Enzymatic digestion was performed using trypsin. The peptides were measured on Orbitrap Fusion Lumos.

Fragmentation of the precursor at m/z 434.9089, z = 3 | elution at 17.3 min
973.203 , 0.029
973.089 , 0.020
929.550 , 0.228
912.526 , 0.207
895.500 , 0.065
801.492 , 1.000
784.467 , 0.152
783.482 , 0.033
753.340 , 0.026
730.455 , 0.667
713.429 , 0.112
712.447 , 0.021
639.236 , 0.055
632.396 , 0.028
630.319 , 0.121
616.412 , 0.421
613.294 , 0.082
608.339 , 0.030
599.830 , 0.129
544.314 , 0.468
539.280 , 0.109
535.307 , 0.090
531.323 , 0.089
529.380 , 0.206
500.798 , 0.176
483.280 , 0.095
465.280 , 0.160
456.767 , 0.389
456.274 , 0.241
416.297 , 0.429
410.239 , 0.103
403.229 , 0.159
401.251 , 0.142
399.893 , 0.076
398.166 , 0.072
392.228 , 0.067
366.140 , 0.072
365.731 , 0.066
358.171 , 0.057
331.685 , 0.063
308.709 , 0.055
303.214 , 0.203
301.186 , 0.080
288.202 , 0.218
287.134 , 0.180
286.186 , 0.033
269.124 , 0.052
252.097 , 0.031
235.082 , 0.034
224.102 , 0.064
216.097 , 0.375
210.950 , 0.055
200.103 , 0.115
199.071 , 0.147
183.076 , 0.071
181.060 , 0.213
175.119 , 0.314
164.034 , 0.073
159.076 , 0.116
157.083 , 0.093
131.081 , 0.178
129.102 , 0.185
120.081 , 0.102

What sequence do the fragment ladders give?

Neutral mass 1301.705 Da (precursor m/z 434.9089, 3+).

y series | from C-terminus | start H2O + H+ (19.018):
y1 175.119: +156.101 = R
y2 303.214: +128.095 = K
y3 416.297: +113.083 = L/I
y4 529.380: +113.083 = L/I
y5 616.412: +87.032 = S
y6 730.455: +114.043 = N
y7 801.492: +71.037 = A
y8 929.550: +128.058 = Q
MH+ - last y ion: 373.16 = a stretch that the mass alone does not identify

That gives {373.16}QANSLLKR; these steps do not settle the rest. Leu and Ile weigh the same, so both are written L.

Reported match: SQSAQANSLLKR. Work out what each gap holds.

373.16 Da is SQSA, whose residues add up to 373.160.
Calculated mass 1301.705 Da; observed 1301.705 Da.

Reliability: 99%
Peak labels:
ion	m/z
y1	175.12
y2	303.21
y3	416.30
y4	529.38
y5	616.41
y5++	308.71
y6	730.46
y6++	365.73
y7	801.49
y7++	401.25
y8	929.55
y8++	465.28
y9++	500.80
y10++	544.31
y11++	608.34
b2	216.10
y2-NH3	286.19
y6-H2O	712.45
y6-NH3	713.43
y7-H2O	783.48
y7-NH3	784.47
y8-NH3	912.53
y8-H2O++	456.27
y8-NH3++	456.77
y10-H2O++	535.31
y11-NH3++	599.83
b2-NH3	199.07
internal SA-CO	131.08
internal SA	159.08
internal AQ	200.10
internal QSA-H2O	269.12
internal QSA	287.13
internal SAQA	358.17